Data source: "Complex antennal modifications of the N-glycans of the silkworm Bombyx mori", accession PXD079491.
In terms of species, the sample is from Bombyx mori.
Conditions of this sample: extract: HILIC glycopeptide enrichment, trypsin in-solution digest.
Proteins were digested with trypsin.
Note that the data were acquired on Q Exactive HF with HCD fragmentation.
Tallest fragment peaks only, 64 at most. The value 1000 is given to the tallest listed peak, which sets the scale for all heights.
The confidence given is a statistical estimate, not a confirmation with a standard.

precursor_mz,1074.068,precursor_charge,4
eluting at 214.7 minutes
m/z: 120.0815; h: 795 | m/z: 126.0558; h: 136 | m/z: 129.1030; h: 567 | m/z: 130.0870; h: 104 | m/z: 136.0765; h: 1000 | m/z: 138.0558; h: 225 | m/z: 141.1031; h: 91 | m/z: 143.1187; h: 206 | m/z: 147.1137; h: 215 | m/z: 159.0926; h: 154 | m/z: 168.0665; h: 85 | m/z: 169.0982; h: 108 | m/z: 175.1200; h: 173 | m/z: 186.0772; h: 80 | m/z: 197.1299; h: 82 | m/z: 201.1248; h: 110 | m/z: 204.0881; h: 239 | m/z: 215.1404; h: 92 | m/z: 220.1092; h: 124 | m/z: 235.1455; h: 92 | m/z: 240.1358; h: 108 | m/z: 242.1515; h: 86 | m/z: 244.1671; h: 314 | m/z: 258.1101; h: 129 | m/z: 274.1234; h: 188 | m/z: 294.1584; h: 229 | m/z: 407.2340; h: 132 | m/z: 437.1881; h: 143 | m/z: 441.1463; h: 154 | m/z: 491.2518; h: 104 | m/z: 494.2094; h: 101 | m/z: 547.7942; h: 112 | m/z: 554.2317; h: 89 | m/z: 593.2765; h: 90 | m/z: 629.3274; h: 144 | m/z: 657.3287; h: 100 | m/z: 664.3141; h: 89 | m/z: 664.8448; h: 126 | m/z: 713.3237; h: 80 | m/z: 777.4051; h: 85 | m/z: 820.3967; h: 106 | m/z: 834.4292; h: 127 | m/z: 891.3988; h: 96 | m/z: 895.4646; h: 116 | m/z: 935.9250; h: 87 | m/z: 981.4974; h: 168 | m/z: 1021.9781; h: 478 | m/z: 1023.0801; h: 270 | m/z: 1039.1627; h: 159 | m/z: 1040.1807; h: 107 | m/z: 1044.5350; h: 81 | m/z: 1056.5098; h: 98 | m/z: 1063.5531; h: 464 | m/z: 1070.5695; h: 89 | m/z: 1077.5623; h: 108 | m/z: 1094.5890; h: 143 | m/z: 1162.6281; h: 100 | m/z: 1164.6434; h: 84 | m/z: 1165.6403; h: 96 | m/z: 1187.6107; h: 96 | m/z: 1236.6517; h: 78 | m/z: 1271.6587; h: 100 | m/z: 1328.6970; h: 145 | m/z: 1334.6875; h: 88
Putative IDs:
- VH[+57.0215]LNQGQFLYAFYIAVIQRPDC[+57.0215]HGFVVPAPYEVYPK: 0.25
- [+57.0215]-VHLNQGQFLYAFYIAVIQRPDC[+57.0215]HGFVVPAPYEVYPK: 0.10
The doubt is over which residue is modified.
Precursor neutral mass: 4292.243 Da
Peaks accounted for (first sequence): 120.08: imm F | 129.10: y_1-H2O | 130.09: y_1-NH3 | 136.08: imm Y | 141.10: PA-CO internal | 147.11: y_1 | 169.10: PA internal | 197.13: VP internal | 242.15: IQ internal | 244.17: y_2 | 294.16: b_2 | 407.23: y_3 | 491.25: b_8²⁺ | 547.79: b_9²⁺ | 629.33: b_10²⁺ | 657.33: PAPYEV internal | 664.84: b_11²⁺ | 834.43: b_7 | 895.46: y_7 | 981.50: b_8 | 1044.54: b_26³⁺ | 1063.55: y_9 | 1077.56: b_27³⁺ | 1094.59: b_9 | 1162.63: y_10 | 1271.66: y_22²⁺ | 1328.70: b_11